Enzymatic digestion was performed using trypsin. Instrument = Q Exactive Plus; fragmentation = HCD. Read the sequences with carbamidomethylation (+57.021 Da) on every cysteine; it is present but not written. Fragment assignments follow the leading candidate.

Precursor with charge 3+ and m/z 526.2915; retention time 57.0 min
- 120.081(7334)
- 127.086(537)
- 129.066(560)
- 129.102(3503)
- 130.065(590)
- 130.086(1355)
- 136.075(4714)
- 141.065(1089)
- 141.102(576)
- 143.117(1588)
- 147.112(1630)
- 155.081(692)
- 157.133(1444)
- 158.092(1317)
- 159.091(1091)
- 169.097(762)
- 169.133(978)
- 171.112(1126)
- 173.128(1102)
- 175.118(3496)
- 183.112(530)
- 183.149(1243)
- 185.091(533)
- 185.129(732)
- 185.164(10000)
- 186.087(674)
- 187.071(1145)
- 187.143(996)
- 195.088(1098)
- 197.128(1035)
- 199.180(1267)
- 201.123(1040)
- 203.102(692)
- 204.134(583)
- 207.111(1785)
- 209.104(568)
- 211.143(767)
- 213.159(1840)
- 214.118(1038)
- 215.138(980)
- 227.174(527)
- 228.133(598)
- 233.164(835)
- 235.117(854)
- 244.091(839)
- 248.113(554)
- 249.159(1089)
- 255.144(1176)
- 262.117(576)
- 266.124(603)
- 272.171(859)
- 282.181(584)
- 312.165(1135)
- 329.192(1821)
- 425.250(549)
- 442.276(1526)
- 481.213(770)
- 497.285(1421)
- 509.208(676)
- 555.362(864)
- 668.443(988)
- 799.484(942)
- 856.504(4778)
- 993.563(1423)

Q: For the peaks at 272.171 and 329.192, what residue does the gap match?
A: That is a gap of 57.021, so it matches glycine (G) (residue mass 57.021).

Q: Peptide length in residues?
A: The peptide is 16 residues long.

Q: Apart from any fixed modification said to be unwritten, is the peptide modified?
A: No.

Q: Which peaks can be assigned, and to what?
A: 158.09: y1-NH3; 175.12: y1; 185.16: a2; 213.16: b2; 228.13: internal LGG; 244.09: internal GGE; 255.14: y2-NH3; 266.12: internal GAH; 272.17: y2; 312.17: y3-NH3; 329.19: y3; 425.25: y4-NH3; 442.28: y4; 497.29: y9²⁺; 555.36: y5; 668.44: y6; 799.48: y7; 856.50: y8; 993.56: y9

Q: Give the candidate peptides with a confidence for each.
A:
- VLGGEGAHGMLILGPR (high, 99%)